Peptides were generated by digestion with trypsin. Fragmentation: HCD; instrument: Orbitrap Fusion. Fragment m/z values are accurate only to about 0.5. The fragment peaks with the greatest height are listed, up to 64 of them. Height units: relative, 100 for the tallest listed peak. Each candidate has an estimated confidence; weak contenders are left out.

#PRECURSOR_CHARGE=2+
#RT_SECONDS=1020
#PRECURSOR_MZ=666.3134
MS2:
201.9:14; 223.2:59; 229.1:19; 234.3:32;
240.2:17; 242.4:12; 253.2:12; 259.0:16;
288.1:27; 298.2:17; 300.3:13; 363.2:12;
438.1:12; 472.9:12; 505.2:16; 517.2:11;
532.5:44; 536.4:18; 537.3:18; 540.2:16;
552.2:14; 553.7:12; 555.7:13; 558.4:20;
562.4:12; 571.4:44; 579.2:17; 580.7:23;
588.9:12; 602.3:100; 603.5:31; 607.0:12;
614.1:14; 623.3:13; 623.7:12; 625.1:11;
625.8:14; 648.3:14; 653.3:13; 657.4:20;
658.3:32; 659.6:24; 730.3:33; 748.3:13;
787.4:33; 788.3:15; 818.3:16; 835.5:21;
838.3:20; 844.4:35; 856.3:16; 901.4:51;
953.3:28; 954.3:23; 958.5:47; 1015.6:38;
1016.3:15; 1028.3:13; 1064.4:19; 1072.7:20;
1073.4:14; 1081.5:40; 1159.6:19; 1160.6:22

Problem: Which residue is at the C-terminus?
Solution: Lysine, i.e. K.

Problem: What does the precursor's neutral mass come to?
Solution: Mass (neutral) 1330.612 Da, computed as (m/z − 1.00728) × 2.

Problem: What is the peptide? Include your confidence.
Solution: ATSGGGGGGGAPAAESK [99%]

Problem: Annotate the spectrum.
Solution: 234.3 = y2; 363.2 = y3; 505.2 = y5; 602.3 = y6 or b9; 657.4 = parent-H2O++; 730.3 = y8 or b11; 787.4 = y9; 788.3 = y9 isotope; 844.4 = y10; 901.4 = y11; 958.5 = y12; 1015.6 = y13; 1072.7 = y14; 1159.6 = y15